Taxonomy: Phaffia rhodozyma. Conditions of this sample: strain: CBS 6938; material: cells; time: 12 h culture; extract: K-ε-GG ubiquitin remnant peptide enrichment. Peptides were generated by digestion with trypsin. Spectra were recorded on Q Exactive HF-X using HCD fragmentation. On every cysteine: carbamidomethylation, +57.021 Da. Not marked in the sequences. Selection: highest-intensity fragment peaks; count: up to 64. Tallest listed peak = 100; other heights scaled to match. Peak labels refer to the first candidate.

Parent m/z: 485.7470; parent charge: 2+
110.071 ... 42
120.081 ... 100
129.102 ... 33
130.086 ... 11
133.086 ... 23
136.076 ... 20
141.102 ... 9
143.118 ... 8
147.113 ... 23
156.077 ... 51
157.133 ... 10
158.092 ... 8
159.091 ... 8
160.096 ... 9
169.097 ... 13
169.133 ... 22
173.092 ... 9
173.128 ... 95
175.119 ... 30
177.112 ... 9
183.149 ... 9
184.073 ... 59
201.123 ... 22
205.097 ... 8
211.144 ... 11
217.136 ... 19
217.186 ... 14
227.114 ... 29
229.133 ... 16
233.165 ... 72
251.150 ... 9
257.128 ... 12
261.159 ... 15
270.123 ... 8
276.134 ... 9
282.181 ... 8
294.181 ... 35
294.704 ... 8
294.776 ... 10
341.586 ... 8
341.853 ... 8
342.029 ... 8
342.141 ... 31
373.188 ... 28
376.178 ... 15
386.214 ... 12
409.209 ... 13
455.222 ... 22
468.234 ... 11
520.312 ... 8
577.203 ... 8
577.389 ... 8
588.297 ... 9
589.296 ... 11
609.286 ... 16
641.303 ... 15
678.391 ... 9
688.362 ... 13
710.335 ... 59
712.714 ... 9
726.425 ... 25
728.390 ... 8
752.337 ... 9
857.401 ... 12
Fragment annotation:
120.081: imm. F
129.102: y1-H2O
130.086: y1-NH3
147.113: y1
233.165: a2
261.159: b2
294.181: y2
409.209: y3
609.286: y5
710.335: y6
857.401: y7
Best candidate: LFTAEDFK
How sure: 99%
Modifications: none
Matched intensity: 30%
Bonds covered: 6 of 7
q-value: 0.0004
Source protein: Acid phosphatase (A0A0F7SV22)
Taxon: Phaffia rhodozyma
Residues the ladder does not order: A4-E5